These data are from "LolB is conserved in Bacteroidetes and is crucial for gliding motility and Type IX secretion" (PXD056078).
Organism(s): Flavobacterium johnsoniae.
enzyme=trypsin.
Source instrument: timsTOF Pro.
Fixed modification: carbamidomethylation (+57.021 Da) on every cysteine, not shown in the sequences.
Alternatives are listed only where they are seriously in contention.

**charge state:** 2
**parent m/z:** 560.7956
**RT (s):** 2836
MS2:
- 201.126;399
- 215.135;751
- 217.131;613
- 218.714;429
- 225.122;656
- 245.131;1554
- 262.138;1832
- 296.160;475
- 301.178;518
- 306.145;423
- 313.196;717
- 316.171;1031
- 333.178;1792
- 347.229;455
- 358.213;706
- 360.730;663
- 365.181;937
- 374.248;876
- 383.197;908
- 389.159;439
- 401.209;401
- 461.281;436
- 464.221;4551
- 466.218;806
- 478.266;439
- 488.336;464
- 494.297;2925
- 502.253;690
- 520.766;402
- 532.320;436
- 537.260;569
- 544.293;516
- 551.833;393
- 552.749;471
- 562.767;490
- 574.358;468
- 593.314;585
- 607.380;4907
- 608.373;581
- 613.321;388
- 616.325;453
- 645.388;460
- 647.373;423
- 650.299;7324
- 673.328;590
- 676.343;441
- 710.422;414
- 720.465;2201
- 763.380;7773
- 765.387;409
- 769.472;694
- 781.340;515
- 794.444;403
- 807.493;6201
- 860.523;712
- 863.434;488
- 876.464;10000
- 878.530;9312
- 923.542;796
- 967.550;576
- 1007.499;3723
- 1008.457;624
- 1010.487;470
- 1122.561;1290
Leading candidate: IMIIWMADK 99%
Calculated mass: 1119.5821 Da | Backbone bonds with an ion: 7 of 8 | Neutral mass: 1119.577 Da | Residues whose order the peaks leave open: D8-K9
Interpreted peaks: y2 at 262.138; y3 at 333.178; y4 at 464.221; y5 at 650.299; y6 at 763.380; y7 at 876.464; y8 at 1007.499; b2 at 245.131; b3 at 358.213; int(MIIW) at 544.293